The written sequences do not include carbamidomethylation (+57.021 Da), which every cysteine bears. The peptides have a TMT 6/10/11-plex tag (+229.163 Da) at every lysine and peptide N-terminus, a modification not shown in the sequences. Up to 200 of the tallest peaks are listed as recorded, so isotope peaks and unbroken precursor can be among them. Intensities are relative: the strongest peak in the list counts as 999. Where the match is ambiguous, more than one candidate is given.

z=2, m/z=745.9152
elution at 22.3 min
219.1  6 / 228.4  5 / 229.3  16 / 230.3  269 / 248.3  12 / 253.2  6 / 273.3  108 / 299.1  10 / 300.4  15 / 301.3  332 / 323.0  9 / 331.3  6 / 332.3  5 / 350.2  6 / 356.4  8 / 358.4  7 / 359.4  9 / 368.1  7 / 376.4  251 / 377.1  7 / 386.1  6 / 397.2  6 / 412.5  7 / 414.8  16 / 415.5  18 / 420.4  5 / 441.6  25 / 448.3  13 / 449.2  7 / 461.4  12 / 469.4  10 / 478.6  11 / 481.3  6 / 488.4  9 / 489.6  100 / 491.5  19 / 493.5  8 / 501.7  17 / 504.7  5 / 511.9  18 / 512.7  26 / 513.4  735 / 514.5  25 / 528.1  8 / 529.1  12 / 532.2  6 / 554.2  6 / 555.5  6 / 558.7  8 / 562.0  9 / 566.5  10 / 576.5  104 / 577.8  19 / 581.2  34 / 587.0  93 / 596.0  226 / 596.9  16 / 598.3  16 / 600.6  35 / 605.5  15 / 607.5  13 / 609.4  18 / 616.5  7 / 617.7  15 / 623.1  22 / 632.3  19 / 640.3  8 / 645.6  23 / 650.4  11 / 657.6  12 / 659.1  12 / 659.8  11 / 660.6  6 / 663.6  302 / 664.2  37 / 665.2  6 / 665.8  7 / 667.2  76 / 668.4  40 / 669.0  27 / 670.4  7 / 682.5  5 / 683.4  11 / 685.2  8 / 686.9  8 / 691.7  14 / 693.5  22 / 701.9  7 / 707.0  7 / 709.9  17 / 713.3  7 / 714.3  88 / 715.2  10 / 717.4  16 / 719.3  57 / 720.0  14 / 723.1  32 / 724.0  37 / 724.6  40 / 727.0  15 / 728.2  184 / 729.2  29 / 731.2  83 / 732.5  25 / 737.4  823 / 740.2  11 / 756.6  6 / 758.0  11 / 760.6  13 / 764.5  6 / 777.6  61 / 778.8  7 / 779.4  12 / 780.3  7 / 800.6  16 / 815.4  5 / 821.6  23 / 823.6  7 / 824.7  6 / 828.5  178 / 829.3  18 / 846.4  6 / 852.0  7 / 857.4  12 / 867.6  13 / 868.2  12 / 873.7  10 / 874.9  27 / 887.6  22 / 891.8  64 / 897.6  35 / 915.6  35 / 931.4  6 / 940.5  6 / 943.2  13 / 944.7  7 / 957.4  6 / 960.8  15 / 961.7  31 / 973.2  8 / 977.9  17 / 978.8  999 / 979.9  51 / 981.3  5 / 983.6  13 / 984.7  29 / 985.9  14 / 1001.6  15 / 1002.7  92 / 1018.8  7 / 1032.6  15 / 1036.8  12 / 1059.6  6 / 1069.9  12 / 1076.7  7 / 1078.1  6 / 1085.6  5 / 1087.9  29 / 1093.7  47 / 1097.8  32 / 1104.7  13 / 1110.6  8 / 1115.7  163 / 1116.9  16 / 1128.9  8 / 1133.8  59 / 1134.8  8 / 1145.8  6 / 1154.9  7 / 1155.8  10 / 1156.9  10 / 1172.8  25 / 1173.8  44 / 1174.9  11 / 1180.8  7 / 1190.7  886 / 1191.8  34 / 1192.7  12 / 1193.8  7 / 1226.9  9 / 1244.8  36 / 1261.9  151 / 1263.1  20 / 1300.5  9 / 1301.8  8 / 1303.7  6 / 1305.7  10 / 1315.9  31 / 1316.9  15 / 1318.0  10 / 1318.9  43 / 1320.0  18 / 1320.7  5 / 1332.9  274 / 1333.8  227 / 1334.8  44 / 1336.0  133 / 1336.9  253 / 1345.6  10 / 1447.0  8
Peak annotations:
  376.4 y1 +K
  489.6 y2 +I
  576.5 y3 +S
  663.6 y4 +S
  777.6 y5 +N
  978.8 y7 +SN
  1093.7 y8 +N(deam)
  1190.7 y9 +P
  596.0 y9 2+
  301.3 b1 +A
  513.4 b3 +PN(deam)
  828.5 b6 +SNN
  915.6 b7 +S
  1002.7 b8 +S
  1115.7 b9 +I
  645.6 y4-H2O
  961.7 y7-NH3
  1172.8 y9-H2O
  587.0 y9-H2O 2+
  897.6 b7-H2O
  984.7 b8-H2O
  1097.8 b9-H2O
  273.3 a1
  887.6 a7
  737.4 prec-H2O 2+
  514.5 b3 isotope
  778.8 y5 isotope
  829.3 b6 isotope
  979.9 y7 isotope
  985.9 b8-H2O isotope
  1116.9 b9 isotope
  1191.8 y9 isotope
Sequences that fit:
1. APN(deam)SNNSSIK (confidence 0.98)
Formula: C57[13C]8H109N15[15N]2O22; Mass error: +1.1 ppm; Explained intensity: 60%; Bond coverage: 8 of 9; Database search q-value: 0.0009; Source protein: Mitochondrial inner membrane protein OXA1L (Oxa1l, Q8BGA9); Organism: Mus musculus; Precursor neutral mass: 1489.816 Da

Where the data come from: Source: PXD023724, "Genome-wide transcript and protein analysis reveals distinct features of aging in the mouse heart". Organism: Mus musculus. Sample conditions: strain: Diversity Outbred; material: heart; mixed in run: 10 mice of ages 6, 12 and 18 months, both sexes. Protein digestion was performed with trypsin. The measurements used Orbitrap Fusion as the mass spectrometer and CID for fragmentation. Fragment tolerance: 0.5 m/z.